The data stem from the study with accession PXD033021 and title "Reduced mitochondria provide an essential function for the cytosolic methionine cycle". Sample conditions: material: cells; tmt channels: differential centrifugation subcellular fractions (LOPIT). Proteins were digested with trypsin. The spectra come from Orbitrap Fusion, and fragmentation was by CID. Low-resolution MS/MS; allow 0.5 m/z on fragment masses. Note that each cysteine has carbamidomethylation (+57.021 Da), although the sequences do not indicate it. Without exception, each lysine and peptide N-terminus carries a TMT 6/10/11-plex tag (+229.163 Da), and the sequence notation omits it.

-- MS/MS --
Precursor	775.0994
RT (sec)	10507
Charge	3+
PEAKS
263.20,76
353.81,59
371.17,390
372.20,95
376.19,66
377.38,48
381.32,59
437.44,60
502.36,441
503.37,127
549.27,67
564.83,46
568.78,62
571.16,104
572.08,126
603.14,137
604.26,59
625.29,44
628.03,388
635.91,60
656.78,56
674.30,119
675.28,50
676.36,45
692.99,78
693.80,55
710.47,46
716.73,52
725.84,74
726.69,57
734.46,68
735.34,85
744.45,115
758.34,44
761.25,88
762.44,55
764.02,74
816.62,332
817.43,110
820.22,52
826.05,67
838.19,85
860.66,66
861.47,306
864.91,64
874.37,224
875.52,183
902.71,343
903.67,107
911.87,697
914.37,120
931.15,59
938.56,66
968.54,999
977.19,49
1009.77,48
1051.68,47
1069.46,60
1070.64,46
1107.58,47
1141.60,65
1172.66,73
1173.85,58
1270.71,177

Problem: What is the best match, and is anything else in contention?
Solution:
* LASLM(+15.99)IPGLLMTYATMPVR, almost certain, 99%

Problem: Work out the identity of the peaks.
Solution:
* 371.17 = y3
* 372.20 = y3 iso1
* 502.36 = y4
* 503.37 = y4 iso1
* 571.16 = b9^2+
* 603.14 = y5
* 604.26 = y5 iso1
* 628.03 = b10^2+
* 674.30 = y6
* 675.28 = y6 iso1
* 735.34 = b12-H2O^2+ or b12-NH3^2+
* 761.25 = b5
* 762.44 = b5 iso1
* 816.62 = b13-H2O^2+
* 861.47 = b14^2+
* 874.37 = b6
* 902.71 = b15-H2O^2+
* 911.87 = y16^2+ or b15^2+
* 938.56 = y8
* 1069.46 = y9
* 1070.64 = y9 iso1
* 1141.60 = b9